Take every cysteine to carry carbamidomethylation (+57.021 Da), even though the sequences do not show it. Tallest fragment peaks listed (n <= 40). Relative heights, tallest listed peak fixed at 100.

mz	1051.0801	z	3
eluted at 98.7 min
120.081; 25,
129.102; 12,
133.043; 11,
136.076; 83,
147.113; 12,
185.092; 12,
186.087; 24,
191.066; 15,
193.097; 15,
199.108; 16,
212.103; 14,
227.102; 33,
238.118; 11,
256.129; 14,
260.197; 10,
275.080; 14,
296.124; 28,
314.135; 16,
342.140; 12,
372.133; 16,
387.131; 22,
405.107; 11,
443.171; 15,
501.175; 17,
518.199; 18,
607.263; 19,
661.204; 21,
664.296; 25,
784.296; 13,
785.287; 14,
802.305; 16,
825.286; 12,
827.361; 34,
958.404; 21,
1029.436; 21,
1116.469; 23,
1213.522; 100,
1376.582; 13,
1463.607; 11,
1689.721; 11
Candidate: GQSSPNCAPECNCPESYPSAMYCDELK
Estimated probability: 0.99
PTMs: only the fixed ones | Elemental formula: C127H191N35O49S5 | Monoisotopic mass: 3150.2133 Da | Precursor error: +1.6 ppm | Residues whose order the peaks leave open: G1-Q2, S3-C13, P14-E15, C23-E25
Ions assigned: y1-H2O = 129.102 | imm(C(cam)) = 133.043 | imm(Y) = 136.076 | y1 = 147.113 | int SP = 185.092 | b2 = 186.087 | int PE-CO = 199.108 | int PN = 212.103 | int PE = 227.102 | int PSA-H2O = 238.118 | int PSA = 256.129 | y2 = 260.197 | int NC = 275.080 | int PES-H2O = 296.124 | int PES = 314.135 | b4-H2O = 342.140 | int PNC = 372.133 | int PEC = 387.131 | int CDE = 405.107 | int PNCA = 443.171 | int PECN = 501.175 | y10^2 = 607.263 | int PECNC = 661.204 | y5 = 664.296 | b8-H2O = 784.296 | b8-NH3 = 785.287 | y6 = 827.361 | y7 = 958.404 | y8 = 1029.436 | y9 = 1116.469 | y10 = 1213.522 | y11 = 1376.582 | y12 = 1463.607 | y14 = 1689.721

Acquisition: The sample is from Homo sapiens. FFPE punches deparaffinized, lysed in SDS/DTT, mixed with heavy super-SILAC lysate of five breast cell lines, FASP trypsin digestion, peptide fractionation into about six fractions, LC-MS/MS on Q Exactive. Sample details: material: breast tumour tissue (FFPE) spiked with super-SILAC mix. Fragmentation | HCD.